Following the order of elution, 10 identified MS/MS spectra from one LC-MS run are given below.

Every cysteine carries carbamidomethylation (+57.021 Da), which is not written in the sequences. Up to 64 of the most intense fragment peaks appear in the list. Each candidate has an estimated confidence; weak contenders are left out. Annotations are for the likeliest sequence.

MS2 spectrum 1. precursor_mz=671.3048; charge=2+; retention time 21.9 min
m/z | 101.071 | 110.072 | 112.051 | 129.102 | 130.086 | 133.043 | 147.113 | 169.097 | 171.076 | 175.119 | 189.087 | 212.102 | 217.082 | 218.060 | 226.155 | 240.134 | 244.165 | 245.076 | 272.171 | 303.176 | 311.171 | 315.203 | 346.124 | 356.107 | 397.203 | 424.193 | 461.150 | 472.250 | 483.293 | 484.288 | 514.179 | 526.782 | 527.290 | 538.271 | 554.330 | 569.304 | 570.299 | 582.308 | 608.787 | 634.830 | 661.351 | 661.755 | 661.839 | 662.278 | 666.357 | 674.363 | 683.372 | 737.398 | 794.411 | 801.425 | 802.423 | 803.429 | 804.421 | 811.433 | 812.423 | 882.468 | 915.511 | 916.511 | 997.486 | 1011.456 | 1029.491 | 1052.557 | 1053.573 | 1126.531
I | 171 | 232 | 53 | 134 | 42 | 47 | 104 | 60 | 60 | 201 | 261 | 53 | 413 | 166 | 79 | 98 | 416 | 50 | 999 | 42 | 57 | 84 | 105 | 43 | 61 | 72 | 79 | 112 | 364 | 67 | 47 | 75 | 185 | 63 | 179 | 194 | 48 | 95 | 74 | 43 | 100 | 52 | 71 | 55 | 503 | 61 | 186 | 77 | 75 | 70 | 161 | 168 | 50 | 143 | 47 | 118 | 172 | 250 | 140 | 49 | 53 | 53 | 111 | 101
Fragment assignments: 147.113 [y1 +K], 472.250 [y4 +PNN], 569.304 [y5 +P], 666.357 [y6 +P], 737.398 [y7 +A], 1011.456 [y9 +NC], 218.060 [b2 +GC], 129.102 [y1-H2O], 130.086 [y1-NH3], 133.043 [C(cam) immonium]
Proposed sequence: GCLNCAPPPNNK
Confidence in the match: probable
Probably mixed in: SEEDAQEAPAAPK [z=2] - 217.082 [b2], 244.165 [y2], 315.203 [y3], 346.124 [b3], 461.150 [b4], 483.293 [y5], 554.330 [y6], 683.372 [y7], 811.433 [y8], 882.468 [y9], 1126.531 [y11]

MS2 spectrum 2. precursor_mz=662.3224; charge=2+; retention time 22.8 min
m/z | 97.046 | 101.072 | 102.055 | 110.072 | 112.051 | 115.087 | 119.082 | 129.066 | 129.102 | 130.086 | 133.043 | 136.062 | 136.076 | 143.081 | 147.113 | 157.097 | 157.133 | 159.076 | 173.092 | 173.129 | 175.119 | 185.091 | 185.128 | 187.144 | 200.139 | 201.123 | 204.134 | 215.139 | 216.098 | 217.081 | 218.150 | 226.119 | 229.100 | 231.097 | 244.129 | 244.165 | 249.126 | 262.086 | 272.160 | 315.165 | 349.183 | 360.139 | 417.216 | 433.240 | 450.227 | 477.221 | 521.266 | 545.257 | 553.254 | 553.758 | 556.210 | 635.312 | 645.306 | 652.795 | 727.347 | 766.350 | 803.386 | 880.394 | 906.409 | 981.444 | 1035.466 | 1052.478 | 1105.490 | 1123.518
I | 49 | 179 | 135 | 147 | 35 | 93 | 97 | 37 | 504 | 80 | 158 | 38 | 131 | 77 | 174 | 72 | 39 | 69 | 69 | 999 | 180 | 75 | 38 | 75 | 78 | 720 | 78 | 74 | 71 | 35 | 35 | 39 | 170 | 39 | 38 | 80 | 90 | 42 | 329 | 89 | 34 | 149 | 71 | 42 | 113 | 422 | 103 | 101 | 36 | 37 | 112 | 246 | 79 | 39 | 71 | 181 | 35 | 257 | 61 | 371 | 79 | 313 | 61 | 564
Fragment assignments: 175.119 [y1 +R], 349.183 [y3 +SS], 450.227 [y4 +T], 521.266 [y5 +A], 635.312 [y6 +N], 766.350 [y7 +M], 880.394 [y8 +N], 981.444 [y9 +T], 1052.478 [y10 +A], 1123.518 [y11 +A], 201.123 [b2 +TV], 272.160 [b3 +A], 553.254 [y11-H2O²⁺], 173.129 [a2], 244.165 [a3], 115.087 [internal AA-CO], 143.081 [internal AA], 173.092 [internal AT], 216.098 [internal TN], 226.119 [internal AAT-H2O], 244.129 [internal AAT], 553.758 [y11-H2O²⁺ 13C]
Proposed sequence: TVAATNMNATSSR
Confidence in the match: secure

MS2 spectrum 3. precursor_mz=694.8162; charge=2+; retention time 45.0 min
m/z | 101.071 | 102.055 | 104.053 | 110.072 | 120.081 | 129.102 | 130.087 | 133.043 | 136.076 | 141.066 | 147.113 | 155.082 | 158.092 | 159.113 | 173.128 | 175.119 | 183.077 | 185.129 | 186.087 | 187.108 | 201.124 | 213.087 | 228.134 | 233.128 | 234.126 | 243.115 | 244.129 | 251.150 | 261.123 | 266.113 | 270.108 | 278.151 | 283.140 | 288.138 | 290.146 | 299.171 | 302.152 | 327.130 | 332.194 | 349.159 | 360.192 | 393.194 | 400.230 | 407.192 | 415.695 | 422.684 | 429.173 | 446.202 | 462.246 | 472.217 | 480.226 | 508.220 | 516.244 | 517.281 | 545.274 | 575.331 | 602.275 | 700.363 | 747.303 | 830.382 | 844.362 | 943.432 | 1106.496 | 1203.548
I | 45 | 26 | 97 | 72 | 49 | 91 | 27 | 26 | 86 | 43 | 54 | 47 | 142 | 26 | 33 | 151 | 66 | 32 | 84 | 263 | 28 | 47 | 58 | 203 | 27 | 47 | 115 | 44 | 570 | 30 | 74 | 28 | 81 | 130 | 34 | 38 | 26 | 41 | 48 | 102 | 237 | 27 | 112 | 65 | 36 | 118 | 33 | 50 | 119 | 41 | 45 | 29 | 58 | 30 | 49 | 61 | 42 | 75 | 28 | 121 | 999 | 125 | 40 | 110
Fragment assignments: 175.119 [y1 +R], 290.146 [y2 +D], 516.244 [y4 +PE], 747.303 [y6 +CA], 844.362 [y7 +P], 422.684 [y7²⁺], 943.432 [y8 +V], 472.217 [y8²⁺], 1106.496 [y9 +Y], 1203.548 [y10 +P], 602.275 [y10²⁺], 186.087 [b2 +NA], 283.140 [b3 +P], 446.202 [b4 +Y], 545.274 [b5 +V], 266.113 [b3-NH3], 429.173 [b4-NH3], 158.092 [a2], 360.192 [internal PYV], 102.055 [E immonium], 133.043 [C(cam) immonium], 136.076 [Y immonium]
Proposed sequence: NAPYVPCAPEDR
Confidence in the match: secure

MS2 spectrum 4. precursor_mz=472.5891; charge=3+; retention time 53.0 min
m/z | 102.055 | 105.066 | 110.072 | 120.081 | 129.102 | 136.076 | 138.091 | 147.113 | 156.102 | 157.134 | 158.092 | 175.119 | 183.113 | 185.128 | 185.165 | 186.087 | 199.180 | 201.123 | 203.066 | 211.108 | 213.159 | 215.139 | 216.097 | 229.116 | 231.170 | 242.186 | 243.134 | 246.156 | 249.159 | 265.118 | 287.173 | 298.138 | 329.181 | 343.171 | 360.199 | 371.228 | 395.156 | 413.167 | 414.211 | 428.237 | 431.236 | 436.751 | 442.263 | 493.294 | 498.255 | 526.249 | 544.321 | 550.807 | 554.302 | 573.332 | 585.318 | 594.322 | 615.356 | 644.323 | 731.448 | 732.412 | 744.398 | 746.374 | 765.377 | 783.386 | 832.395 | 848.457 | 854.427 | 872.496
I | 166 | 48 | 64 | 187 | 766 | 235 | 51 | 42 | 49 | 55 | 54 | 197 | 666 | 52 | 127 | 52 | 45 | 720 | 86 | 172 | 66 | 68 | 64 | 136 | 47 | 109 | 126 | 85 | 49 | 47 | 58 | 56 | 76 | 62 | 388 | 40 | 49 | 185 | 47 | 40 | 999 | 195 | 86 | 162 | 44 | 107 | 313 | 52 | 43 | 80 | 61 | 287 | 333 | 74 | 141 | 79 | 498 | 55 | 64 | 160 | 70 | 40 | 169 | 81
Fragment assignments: 175.119 [y1 +R], 246.156 [y2 +A], 360.199 [y3 +N], 431.236 [y4 +A], 544.321 [y5 +L], 615.356 [y6 +A], 744.398 [y7 +E], 872.496 [y8 +K], 436.751 [y8²⁺], 493.294 [y9²⁺ +L], 550.807 [y10²⁺ +D], 594.322 [y11²⁺ +S], 229.116 [b2 +EV], 158.092 [y1-NH3], 343.171 [y3-NH3], 414.211 [y4-NH3], 428.237 [y8-NH3²⁺], 585.318 [y11-H2O²⁺], 211.108 [b2-H2O], 298.138 [b3-H2O], 413.167 [b4-H2O], 526.249 [b5-H2O], 783.386 [b7-H2O], 854.427 [b8-H2O], 102.055 [a1], 201.123 [a2], 157.134 [internal AL-CO], 185.128 [internal AL], 186.087 [internal AN], 203.066 [internal SD], 242.186 [internal LK], 329.181 [internal KEA], 371.228 [internal LKE], 442.263 [internal LKEA]
Proposed sequence: EVSDLKEALANAR
Confidence in the match: secure

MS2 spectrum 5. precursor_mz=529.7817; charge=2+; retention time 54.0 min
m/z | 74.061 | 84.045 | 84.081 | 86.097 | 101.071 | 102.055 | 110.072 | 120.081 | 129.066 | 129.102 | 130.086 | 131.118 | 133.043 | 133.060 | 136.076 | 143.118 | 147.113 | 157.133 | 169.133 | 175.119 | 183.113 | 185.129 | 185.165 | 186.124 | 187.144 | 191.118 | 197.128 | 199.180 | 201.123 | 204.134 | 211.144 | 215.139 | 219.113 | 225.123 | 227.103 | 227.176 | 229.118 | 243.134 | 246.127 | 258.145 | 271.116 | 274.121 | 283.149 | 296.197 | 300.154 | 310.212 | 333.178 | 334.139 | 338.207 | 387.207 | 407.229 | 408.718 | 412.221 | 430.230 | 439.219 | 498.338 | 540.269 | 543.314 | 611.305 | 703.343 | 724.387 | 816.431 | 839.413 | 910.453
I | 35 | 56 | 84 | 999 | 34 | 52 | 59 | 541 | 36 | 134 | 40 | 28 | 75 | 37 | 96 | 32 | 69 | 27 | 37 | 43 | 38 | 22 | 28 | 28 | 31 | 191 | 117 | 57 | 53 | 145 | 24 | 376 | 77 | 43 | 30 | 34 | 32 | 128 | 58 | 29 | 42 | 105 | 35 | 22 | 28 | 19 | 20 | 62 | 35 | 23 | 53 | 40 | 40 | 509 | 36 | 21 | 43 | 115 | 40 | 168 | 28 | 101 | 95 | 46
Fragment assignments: 147.113 [y1 +K], 204.134 [y2 +G], 333.178 [y3 +E], 430.230 [y4 +P], 543.314 [y5 +I], 703.343 [y6 +C], 816.431 [y7 +I], 408.718 [y7²⁺], 243.134 [b2 +EI], 129.102 [y1-H2O], 130.086 [y1-NH3], 186.124 [y2-H2O], 412.221 [y4-H2O], 225.123 [b2-H2O], 338.207 [b3-H2O], 102.055 [a1], 215.139 [a2], 199.180 [internal II-CO], 211.144 [internal IP], 227.103 [internal PE], 227.176 [internal II], 246.127 [internal IC-CO], 274.121 [internal IC], 387.207 [internal IIC], 84.045 [E-H2O immonium], 84.081 [K-NH3 immonium], 86.097 [L/I immonium], 133.043 [C(cam) immonium]
Proposed sequence: EIICIPEGK
Confidence in the match: secure
Probably mixed in: FADLATYEK [z=2] - 219.113 [b2], 334.139 [b3], 439.219 [y3], 540.269 [y4], 611.305 [y5], 724.387 [y6], 839.413 [y7], 910.453 [y8]

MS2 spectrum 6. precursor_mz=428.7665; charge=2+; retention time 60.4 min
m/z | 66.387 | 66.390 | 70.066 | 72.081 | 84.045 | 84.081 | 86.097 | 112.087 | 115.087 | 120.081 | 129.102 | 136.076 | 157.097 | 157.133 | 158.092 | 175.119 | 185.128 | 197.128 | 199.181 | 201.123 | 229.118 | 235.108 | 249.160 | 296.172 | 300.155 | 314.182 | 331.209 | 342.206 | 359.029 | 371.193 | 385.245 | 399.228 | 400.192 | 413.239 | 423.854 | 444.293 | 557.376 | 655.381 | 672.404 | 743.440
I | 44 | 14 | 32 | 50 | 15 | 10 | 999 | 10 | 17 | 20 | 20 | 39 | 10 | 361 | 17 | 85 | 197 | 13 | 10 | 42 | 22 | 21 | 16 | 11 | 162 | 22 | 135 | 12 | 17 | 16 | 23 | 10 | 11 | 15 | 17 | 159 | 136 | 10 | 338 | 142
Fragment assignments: 175.119 [y1 +R], 331.209 [y3 +GV], 444.293 [y4 +L], 557.376 [y5 +L], 672.404 [y6 +D], 743.440 [y7 +A], 185.128 [b2 +LA], 300.155 [b3 +D], 413.239 [b4 +L], 158.092 [y1-NH3], 314.182 [y3-NH3], 655.381 [y6-NH3], 157.133 [a2], 385.245 [a4], 129.102 [internal GV-CO], 157.097 [internal GV], 201.123 [internal DL-CO], 229.118 [internal DL], 72.081 [V immonium], 86.097 [L/I immonium], 112.087 [R-NH3 immonium]
Proposed sequence: LADLLGVR
Confidence in the match: secure

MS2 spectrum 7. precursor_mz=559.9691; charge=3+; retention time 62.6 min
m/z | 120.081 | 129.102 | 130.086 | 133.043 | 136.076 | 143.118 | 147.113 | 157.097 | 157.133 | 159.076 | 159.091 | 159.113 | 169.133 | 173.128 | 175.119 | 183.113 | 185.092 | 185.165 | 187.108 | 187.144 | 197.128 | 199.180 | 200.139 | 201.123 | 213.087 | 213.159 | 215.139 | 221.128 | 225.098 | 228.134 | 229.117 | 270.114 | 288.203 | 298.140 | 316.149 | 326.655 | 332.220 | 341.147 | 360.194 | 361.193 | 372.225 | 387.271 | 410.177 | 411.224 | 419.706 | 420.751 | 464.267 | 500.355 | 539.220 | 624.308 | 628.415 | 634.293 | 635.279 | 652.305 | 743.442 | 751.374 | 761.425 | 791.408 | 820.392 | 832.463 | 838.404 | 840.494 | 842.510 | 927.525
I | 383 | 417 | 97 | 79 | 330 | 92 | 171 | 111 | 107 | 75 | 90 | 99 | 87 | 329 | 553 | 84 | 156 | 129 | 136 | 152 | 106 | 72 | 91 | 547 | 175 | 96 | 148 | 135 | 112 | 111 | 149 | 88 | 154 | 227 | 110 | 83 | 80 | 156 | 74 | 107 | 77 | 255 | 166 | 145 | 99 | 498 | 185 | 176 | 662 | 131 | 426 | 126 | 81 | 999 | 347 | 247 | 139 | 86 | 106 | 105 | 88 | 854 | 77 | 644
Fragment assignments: 175.119 [y1 +R], 288.203 [y2 +L], 387.271 [y3 +V], 500.355 [y4 +I], 628.415 [y5 +Q], 743.442 [y6 +D], 372.225 [y6²⁺], 840.494 [y7 +P], 420.751 [y7²⁺], 927.525 [y8 +S], 464.267 [y8²⁺], 225.098 [b2 +HS], 410.177 [b4 +NA], 539.220 [b5 +E], 270.114 [b5²⁺], 652.305 [b6 +L], 326.655 [b6²⁺], 751.374 [b7 +V], 838.404 [b8 +S], 419.706 [b8²⁺], 634.293 [b6-H2O], 635.279 [b6-NH3], 820.392 [b8-H2O], 624.308 [a6], 157.097 [internal SP-CO], 159.113 [internal VS-CO], 185.092 [internal SP], 185.165 [internal LV-CO], 187.108 [internal VS], 213.087 [internal PD], 213.159 [internal LV], 341.147 [internal PDQ]
Proposed sequence: HSNAELVSPDQIVLR
Confidence in the match: secure

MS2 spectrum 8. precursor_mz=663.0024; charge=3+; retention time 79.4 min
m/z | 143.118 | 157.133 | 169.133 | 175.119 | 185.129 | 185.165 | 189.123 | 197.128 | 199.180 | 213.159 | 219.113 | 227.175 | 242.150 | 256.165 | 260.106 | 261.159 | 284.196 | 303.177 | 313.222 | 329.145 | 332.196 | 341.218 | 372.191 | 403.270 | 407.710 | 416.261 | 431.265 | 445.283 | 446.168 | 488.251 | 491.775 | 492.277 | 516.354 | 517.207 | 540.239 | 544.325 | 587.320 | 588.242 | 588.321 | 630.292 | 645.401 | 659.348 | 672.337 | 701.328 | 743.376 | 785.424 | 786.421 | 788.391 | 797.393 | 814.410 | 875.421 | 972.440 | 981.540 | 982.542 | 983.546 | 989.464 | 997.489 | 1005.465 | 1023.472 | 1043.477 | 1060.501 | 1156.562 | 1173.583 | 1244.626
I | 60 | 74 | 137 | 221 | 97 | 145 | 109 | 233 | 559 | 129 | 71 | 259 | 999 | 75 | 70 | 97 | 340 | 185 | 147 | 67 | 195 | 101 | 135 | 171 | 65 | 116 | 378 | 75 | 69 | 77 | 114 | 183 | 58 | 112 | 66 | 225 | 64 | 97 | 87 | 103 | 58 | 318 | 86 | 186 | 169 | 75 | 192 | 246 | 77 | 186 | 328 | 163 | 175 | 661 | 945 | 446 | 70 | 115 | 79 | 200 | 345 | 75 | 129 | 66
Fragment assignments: 175.119 [y1 +R], 303.177 [y2 +Q], 416.261 [y3 +I], 544.325 [y4 +Q], 659.348 [y5 +D], 788.391 [y6 +E], 875.421 [y7 +S], 989.464 [y8 +N], 1060.501 [y9 +A], 1173.583 [y10 +L], 1244.626 [y11 +A], 227.175 [b2 +II], 672.337 [b6], 743.376 [b7 +A], 814.410 [b8 +A], 972.440 [y8-NH3], 1043.477 [y9-NH3], 1156.562 [y10-NH3], 797.393 [b8-NH3], 199.180 [a2], 786.421 [a8], 256.165 [internal AAL], 446.168 [internal ADMQ]
Proposed sequence: IIADMQAALANSEDQIQR
Confidence in the match: secure

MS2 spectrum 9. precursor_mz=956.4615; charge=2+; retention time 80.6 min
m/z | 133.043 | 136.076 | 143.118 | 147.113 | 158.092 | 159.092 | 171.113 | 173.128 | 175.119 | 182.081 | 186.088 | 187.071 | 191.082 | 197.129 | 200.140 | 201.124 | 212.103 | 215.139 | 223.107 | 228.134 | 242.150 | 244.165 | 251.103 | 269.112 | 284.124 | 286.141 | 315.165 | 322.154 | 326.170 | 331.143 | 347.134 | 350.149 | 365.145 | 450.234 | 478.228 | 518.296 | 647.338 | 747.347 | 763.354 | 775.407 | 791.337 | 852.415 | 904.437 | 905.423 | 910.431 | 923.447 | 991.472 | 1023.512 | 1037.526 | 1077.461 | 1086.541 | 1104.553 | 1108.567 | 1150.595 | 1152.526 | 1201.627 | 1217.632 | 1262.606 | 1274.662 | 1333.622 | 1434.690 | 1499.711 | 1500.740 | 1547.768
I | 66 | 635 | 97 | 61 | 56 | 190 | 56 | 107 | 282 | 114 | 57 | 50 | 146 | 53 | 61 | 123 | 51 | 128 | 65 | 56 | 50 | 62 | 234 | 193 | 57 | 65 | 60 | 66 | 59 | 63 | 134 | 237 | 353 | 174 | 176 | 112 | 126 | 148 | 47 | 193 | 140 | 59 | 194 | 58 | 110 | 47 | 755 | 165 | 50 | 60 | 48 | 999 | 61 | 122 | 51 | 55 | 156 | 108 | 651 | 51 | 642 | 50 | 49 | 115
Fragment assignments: 175.119 [y1 +R], 518.296 [y4 +ETI], 647.338 [y5 +E], 775.407 [y6 +Q], 904.437 [y7 +E], 991.472 [y8 +S], 1104.553 [y9 +L], 1217.632 [y10 +I], 1274.662 [y11 +G], 1434.690 [y12 +C], 1547.768 [y13 +L], 251.103 [b2 +YS], 365.145 [b3 +N], 478.228 [b4 +L], 158.092 [y1-NH3], 1086.541 [y9-H2O], 347.134 [b3-H2O], 791.337 [b7-NH3], 223.107 [a2], 450.234 [a4], 143.118 [internal GI-CO], 171.113 [internal GI], 173.128 [internal LS-CO], 197.129 [internal TI-H2O], 200.140 [internal NL-CO], 201.124 [internal LS], 215.139 [internal TI], 228.134 [internal NL], 315.165 [internal SNL], 331.143 [internal LCG], 133.043 [C(cam) immonium], 136.076 [Y immonium]
Proposed sequence: YSNLCGILSEQEETIR
Confidence in the match: secure

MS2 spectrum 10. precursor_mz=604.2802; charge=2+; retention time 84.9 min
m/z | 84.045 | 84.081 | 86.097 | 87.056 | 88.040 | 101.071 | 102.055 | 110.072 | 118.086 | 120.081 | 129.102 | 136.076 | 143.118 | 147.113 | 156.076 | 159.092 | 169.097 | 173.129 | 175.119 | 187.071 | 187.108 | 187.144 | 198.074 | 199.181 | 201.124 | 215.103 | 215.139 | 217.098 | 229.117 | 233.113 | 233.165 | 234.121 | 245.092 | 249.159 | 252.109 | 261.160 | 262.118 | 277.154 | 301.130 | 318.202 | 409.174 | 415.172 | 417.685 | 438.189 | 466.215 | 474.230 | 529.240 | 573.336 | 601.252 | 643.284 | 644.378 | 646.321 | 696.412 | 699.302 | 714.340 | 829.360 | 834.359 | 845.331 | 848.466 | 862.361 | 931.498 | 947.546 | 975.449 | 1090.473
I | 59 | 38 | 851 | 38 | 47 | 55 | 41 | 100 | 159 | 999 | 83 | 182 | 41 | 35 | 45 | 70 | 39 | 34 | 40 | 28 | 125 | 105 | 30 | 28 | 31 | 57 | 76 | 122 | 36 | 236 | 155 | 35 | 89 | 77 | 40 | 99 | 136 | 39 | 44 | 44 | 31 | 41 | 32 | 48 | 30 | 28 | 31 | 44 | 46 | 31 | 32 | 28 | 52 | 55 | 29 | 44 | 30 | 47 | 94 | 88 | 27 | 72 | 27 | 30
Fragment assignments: 118.086 [y1 +V], 233.113 [y2 +D], 646.321 [y5 +HYI], 262.118 [b2 +FN], 699.302 [b5 +WNH], 862.361 [b6 +Y], 975.449 [b7 +I], 1090.473 [b8 +D], 215.103 [y2-H2O], 245.092 [b2-NH3], 845.331 [b6-NH3], 234.121 [a2], 201.124 [internal ID-CO], 229.117 [internal ID], 249.159 [internal YI-CO], 252.109 [internal NH], 277.154 [internal YI], 301.130 [internal NW], 415.172 [internal NWN], 438.189 [internal WNH], 529.240 [internal HYID], 601.252 [internal WNHY], 86.097 [L/I immonium], 87.056 [N immonium], 88.040 [D immonium], 110.072 [H immonium], 120.081 [F immonium], 136.076 [Y immonium], 159.092 [W immonium]
Proposed sequence: FNWNHYIDV
Confidence in the match: secure

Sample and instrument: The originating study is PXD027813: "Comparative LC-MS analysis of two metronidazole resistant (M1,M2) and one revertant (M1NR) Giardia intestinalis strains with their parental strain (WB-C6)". The analysed material came from Giardia lamblia ATCC 50803. Sample details: material: trophozoite cells; medium: TYI-S-33; strain: WB-C6; genotype: parental, metronidazole sensitive. Cleavage enzyme: trypsin. Data were collected with HCD fragmentation on Q Exactive Plus.